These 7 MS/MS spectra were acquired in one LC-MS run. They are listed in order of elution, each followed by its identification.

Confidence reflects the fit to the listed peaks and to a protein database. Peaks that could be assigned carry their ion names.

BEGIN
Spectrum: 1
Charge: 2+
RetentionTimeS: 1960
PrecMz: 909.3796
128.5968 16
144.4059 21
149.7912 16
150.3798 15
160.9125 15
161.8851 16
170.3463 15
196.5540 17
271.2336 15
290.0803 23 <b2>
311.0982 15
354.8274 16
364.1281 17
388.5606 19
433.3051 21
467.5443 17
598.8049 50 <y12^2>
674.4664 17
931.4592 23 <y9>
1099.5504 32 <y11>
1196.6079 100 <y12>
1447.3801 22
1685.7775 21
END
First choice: C(cam)EGC(cam)DPPANGENAISAR (confidence 90%)

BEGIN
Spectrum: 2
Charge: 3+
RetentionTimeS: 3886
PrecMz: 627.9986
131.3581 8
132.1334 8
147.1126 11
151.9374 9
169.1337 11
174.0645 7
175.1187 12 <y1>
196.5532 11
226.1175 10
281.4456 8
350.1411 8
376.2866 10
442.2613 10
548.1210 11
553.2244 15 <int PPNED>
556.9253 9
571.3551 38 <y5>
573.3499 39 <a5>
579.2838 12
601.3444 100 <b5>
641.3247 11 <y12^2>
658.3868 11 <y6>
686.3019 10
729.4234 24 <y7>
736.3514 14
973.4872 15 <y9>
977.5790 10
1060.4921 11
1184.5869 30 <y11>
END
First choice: RIYPAPPNEDASPVSLR (confidence 90%)

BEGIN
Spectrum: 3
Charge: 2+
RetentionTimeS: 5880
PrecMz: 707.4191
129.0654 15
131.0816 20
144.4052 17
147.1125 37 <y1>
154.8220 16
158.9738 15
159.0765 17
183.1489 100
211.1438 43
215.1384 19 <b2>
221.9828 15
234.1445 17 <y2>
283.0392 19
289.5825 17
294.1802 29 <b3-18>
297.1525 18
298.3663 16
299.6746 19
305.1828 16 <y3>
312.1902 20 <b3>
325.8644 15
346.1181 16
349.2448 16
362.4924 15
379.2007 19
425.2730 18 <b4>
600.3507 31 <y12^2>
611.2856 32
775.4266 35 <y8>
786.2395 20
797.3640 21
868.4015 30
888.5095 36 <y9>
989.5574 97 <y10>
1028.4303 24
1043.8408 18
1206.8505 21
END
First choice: LTPITLNAITAASK (confidence 99%)
Likely co-fragmented peptide: SAINC(cam)AWTMMTK, charge 2, m/z 707.32; its peaks: b2 159.0765, y3 379.2007, y5 611.2856, y6 797.3640, y7 868.4015, y8 1028.4303

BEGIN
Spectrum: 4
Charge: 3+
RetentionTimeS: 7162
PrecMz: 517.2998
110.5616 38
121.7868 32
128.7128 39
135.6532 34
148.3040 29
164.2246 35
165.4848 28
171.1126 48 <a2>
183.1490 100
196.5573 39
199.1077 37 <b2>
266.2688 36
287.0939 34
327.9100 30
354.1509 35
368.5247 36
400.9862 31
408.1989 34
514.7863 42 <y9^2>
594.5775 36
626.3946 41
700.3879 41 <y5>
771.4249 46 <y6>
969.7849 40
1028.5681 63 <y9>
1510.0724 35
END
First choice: TPIPLGSLAHQIFR (confidence 90%)

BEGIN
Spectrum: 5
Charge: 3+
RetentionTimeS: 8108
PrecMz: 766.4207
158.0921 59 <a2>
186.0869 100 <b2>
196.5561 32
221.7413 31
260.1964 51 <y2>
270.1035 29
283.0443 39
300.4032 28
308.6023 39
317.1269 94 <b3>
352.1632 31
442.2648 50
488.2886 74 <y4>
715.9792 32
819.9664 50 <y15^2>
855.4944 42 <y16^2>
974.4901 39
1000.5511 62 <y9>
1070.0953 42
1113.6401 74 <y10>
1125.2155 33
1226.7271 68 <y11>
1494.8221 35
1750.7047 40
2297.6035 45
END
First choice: NAMSALAANNLLLGLRGEPMIK (confidence 90%)

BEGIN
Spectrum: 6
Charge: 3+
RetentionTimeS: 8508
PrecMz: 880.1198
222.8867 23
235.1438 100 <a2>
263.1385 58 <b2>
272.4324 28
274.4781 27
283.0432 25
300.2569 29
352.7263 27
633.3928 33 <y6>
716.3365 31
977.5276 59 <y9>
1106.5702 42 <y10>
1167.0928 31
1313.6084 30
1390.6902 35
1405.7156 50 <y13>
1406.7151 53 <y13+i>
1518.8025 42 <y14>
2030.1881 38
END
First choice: VYEQLSGTEILDAIENETSGTLKK (confidence 90%)

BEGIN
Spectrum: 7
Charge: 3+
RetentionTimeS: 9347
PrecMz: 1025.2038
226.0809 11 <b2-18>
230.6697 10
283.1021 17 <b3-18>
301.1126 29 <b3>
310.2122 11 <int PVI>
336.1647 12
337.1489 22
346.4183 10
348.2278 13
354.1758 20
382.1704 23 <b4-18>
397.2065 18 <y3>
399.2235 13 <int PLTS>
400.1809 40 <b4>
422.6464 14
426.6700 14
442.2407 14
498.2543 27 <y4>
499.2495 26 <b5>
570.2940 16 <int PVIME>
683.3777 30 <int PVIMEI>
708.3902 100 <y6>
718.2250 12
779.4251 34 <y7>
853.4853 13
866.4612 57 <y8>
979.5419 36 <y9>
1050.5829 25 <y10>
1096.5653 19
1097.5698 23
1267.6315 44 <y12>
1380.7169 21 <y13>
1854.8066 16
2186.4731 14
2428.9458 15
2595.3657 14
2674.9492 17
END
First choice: ENGVVPVIMEILGQDVLGC(cam)ALSAPLTSYK (confidence 90%)

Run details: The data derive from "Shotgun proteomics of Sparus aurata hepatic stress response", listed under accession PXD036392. The sample comes from Sparus aurata. Experimental condition: material: liver; trial: net handling; time: 45 days. The enzyme used for digestion was trypsin. MS instrument: Q Exactive.